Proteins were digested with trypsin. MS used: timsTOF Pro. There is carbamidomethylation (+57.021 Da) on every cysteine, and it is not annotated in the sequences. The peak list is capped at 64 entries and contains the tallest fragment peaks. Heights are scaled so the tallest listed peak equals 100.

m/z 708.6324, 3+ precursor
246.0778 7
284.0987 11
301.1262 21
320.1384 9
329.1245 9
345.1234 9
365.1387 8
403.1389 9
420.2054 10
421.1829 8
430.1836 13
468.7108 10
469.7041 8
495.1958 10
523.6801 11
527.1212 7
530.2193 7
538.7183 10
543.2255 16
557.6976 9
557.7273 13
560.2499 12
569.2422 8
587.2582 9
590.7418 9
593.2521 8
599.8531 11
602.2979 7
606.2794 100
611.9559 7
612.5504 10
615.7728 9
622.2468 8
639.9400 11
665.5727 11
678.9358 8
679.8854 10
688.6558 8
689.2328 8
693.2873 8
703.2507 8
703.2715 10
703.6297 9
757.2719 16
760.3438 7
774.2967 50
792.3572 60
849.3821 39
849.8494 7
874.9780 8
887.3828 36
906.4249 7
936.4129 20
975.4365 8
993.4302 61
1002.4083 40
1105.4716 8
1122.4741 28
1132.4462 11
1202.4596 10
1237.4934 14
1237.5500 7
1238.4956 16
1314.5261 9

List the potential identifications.
YHQNCALDEGSGWWMNR
Confidence in the match: secure
Alternative assignments: n/a

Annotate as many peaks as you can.
y4+	606.2794
y8+	993.4302
y5+	792.3572
b6+	774.2967
b8+	1002.4083
y6+	849.3821
b7+	887.3828
y9+	1122.4741
b2+	301.1262
y7+	936.4129
b6-NH3+	757.2719
b4+	543.2255
y10+ 13C	1238.4956
y10+	1237.4934
int GWW	430.1836
y7++	468.7108
b5+	703.2715
y3+	420.2054
int QNC	403.1389
b12-H2O+	1314.5261
y8-H2O+	975.4365

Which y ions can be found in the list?
y3, y4, y5, y6, y7, y8, y9 and y10.

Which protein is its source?
Fibrinogen gamma chain (A0A8C1W632, Cyprinus carpio), residues 329 to 345 (other genes whose proteins hold it: 5).